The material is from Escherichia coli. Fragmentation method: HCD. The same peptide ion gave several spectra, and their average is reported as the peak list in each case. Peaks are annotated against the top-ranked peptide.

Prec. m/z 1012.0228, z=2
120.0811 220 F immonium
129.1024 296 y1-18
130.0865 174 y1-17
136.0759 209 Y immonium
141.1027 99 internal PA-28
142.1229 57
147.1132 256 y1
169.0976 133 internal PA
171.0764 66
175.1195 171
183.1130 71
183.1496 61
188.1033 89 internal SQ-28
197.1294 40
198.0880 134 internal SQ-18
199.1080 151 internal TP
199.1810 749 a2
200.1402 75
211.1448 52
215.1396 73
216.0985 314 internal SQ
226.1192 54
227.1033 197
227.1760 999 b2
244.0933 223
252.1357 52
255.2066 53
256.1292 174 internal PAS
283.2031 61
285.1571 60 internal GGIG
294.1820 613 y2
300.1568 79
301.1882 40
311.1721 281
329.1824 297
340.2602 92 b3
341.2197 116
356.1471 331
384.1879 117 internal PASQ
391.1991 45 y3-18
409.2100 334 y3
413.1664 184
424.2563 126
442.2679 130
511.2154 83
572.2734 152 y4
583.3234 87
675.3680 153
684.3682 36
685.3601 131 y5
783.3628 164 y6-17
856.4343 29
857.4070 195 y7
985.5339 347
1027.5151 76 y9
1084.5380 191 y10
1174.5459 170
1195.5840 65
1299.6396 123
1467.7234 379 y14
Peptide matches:
1. ILIN[+0.9840]TPASQGGIGDLYN[+0.9840]FK [99%]
Molecular formula: C92H143N21O30
Monoisotopic mass: 2022.0310 Da
Share of listed intensity explained: 62%
Protein match: Bifunctional aldehyde-alcohol dehydrogenase AdhE (adhE, P0A9Q7)
Location: 394-412
Organism: Escherichia coli
Stretches of unproven order: N4-T5, P6-Q9, G11-I12, G13-D14